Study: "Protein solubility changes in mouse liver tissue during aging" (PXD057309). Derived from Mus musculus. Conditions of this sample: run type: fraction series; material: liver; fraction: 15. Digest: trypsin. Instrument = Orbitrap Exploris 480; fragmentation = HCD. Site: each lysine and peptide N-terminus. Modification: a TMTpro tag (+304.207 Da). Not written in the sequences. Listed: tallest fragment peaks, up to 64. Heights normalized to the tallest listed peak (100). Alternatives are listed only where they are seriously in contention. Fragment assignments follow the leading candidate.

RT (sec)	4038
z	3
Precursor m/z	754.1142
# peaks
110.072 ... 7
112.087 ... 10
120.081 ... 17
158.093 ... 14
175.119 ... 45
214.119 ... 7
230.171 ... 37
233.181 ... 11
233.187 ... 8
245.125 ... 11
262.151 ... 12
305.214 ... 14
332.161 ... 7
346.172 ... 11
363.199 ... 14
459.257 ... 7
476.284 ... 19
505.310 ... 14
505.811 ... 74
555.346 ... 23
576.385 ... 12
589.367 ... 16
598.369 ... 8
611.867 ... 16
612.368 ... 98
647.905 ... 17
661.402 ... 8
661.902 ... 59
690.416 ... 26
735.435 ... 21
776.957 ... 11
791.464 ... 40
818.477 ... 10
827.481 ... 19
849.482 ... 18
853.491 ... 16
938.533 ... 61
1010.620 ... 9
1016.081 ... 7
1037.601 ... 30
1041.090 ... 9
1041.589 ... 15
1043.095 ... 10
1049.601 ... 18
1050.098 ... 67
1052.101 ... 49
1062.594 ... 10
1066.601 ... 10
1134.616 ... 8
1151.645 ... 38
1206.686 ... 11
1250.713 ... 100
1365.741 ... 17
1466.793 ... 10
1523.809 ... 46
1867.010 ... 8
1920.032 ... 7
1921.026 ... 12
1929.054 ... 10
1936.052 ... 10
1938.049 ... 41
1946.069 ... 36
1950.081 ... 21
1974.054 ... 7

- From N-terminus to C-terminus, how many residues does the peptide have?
  15 residues in total.

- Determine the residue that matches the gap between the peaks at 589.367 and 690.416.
  That is a gap of 101.049, so it matches threonine (T) (residue mass 101.048).

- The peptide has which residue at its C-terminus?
  Arginine (R)

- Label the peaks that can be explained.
  175.119 y(1) +R, 262.151 y(2) +S, 363.199 y(3) +T, 476.284 y(4) +L, 589.367 y(5) +I, 690.416 y(6) +T, 791.464 y(7) +T, 938.533 y(8) +F, 1037.601 y(9) +V, 1151.645 y(10) +N, 1250.713 y(11) +V, 1365.741 y(12) +D, 1466.793 y(13) +T, 1523.809 y(14) +G, 1010.620 b(4), 505.811 b(4)++, 555.346 b(5)++ +V, 612.368 b(6)++ +N, 661.902 b(7)++ +V, 735.435 b(8)++ +F, 158.093 y(1)-NH3, 245.125 y(2)-NH3, 346.172 y(3)-NH3, 459.257 y(4)-NH3, 1134.616 y(10)-NH3, 776.957 b(9)-H2O++, 827.481 b(10)-H2O++, 214.119 int(VN), 112.087 imm. R-NH3, 120.081 imm. F, 305.214 cleaved tag

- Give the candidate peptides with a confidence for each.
  KGTDVNVFTTILTSR
Conf.: near certain
Alternatives: n/a

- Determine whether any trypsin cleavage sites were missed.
  Missed sites: 1, after K1.

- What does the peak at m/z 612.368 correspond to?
  m/z 612.368 is identified as b(6)++, representing the first 6 residues (KGTDVN), charge 2+.